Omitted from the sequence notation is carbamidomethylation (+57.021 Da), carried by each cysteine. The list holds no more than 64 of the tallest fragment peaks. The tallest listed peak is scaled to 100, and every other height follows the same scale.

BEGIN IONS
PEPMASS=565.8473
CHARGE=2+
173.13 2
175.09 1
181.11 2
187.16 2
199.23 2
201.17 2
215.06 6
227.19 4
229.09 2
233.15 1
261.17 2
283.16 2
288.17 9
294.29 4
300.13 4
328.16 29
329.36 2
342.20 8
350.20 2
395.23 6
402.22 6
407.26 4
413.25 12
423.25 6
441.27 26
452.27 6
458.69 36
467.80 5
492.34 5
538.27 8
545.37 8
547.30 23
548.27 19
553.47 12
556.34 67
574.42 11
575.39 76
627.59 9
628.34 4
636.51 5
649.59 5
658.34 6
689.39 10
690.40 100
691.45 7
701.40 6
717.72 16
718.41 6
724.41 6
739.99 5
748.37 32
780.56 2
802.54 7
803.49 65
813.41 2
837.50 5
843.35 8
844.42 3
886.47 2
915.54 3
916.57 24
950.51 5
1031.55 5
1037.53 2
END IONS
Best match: VDILDPALLR(+6)
Confidence in the match: 99%
Mods: a heavy SILAC label on R10 | Precursor error: -0.2 ppm | Share of listed intensity explained: 67% | Backbone bonds with an ion: 8 of 9 | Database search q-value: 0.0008 | Protein match: 26S proteasome regulatory subunit 6A (PSMC3, P17980) | Species: Homo sapiens | Neutral mass: 1129.680 Da | Residues the ladder does not order: P6-A7
Peaks accounted for:
181.11  y1
294.29  y2
407.26  y3
575.39  y5
288.17  y5²⁺
690.40  y6
803.49  y7
402.22  y7²⁺
916.57  y8
458.69  y8²⁺
1031.55  y9
215.06  b2
328.16  b3
441.27  b4
556.34  b5
724.41  b7
837.50  b8
950.51  b9
423.25  b4-H2O
538.27  b5-H2O
187.16  a2
300.13  a3
413.25  a4
691.45  y6 M+1

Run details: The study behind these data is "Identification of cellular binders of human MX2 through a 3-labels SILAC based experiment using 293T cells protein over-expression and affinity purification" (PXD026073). The sample analysed here came from Homo sapiens. Sample details: strain: 293T; material: cell lysate; extract: streptavidin affinity purification. Protease used: trypsin. The mass spectrometer was LTQ Orbitrap Velos. The fragment scans are low resolution (about ±0.5 m/z).